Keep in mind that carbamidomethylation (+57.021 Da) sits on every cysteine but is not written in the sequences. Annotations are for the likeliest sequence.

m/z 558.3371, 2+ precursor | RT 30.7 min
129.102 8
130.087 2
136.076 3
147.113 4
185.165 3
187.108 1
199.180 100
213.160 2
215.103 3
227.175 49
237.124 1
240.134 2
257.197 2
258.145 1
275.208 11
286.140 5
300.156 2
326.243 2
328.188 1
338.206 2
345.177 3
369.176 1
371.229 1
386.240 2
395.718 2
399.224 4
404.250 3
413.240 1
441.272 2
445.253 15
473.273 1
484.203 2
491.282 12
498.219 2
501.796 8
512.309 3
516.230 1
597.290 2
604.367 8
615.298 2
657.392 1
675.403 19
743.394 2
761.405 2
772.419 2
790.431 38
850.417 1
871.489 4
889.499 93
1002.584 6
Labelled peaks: y1 147.113; y2 275.208; y3 404.250; y4 491.282; y5 604.367; y6 675.403; y6²⁺ 338.206; y7 790.431; y7²⁺ 395.718; y8 889.499; y8²⁺ 445.253; y9 1002.584; y9²⁺ 501.796; b2 227.175; b3 326.243; b4 441.272; b5 512.309; y1-H2O 129.102; y1-NH3 130.087; y2-H2O 257.197; y3-H2O 386.240; y4-H2O 473.273; y6-H2O 657.392; y7-H2O 772.419; y8-H2O 871.489; a2 199.180; IV-CO internal 185.165; VD-CO internal 187.108; IV internal 213.160; VD internal 215.103; EK-H2O internal 240.134; EK internal 258.145; VDA internal 286.140; DAL internal 300.156; IVD internal 328.188; SEK internal 345.177; IVDA internal 399.224
Peptide: LIVDALSEKK 99%
PTMs: none | Molecular formula: C50H90N12O16 | Monoisotopic mass: 1114.6598 Da | Precursor error: -0.1 ppm | Precursor neutral mass: 1114.660 Da | Residues whose order the peaks leave open: none

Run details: Fragmentation used: HCD. These are synthetic peptides, not a digest.